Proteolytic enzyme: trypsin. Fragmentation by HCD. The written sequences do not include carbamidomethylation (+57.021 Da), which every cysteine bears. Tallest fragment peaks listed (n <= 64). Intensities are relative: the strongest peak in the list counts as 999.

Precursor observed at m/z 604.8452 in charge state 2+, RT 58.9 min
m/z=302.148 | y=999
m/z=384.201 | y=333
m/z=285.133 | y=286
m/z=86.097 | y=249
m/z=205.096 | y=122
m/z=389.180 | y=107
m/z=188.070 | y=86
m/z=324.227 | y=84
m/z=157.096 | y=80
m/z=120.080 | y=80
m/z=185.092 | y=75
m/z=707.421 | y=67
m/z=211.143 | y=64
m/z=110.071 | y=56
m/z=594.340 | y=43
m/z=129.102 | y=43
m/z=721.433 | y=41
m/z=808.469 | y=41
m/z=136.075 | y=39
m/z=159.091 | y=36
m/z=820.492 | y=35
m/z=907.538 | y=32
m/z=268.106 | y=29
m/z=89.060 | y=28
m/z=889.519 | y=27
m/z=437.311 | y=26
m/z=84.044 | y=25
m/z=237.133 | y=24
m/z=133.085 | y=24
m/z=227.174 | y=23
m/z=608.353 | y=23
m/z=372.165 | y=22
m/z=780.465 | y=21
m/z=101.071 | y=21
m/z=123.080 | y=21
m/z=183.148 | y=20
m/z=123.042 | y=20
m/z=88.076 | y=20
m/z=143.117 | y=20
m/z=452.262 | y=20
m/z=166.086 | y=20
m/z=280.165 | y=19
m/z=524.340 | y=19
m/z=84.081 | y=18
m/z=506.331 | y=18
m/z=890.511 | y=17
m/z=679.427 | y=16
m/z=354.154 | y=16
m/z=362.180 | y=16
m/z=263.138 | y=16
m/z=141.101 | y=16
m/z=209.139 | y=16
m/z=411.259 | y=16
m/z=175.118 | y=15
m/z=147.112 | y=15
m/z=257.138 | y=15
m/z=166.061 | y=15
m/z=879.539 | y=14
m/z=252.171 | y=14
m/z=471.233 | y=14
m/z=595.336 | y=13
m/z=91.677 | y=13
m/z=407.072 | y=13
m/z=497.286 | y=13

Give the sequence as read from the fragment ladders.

Precursor m/z 604.8452, charge 2+, neutral mass 1207.676 Da.

y ions, from the C-terminus, starting at water plus a proton (19.018):
y1 205.096: +186.078 = W
y2 302.148: +97.052 = P
y3 389.180: +87.032 = S
MH+ minus the last y ion: 819.50 = an unresolved gap

Reading from the N-terminal end, the b series starts at a proton (1.007):
b2 285.133: +284.126 = a gap that could be F + H
b3 384.201: +99.068 = V
b5 594.340: +210.139 = a gap that could be L/I + P
b6 707.421: +113.081 = L/I
b8 907.538: +200.117 = a gap that could be L/I + S, or T + V
(MH+ - H2O) less the final b ion: 283.13 = a gap that could be P + W

b 707.421 plus y 389.180 differs from the neutral mass plus two protons by 113.09 = L/I

What the steps support is <284.126>V<210.139>LLSPW; they leave the rest open. Read L as L or I.

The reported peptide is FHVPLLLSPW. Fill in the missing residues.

284.126 Da is FH, whose residues add up to 284.127.
210.139 Da is PL, whose residues add up to 210.137.
Calculated mass 1207.675 Da; observed 1207.676 Da.

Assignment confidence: 99%
Ion assignments: 302.148 = y2; 384.201 = b3; 285.133 = b2; 86.097 = imm(L/I); 205.096 = y1; 389.180 = y3; 324.227 = internal PLL; 157.096 = internal SP-CO; 120.080 = imm(F); 185.092 = internal SP; 707.421 = b6; 211.143 = internal PL; 110.071 = imm(H); 594.340 = b5; 159.091 = imm(W); 907.538 = b8; 889.519 = b8-H2O; 437.311 = internal PLLL; 237.133 = internal HV; 227.174 = internal LL; 183.148 = internal PL-CO; 524.340 = internal PLLLS; 679.427 = a6; 209.139 = internal HV-CO; 411.259 = internal LLSP; 257.138 = a2; 879.539 = a8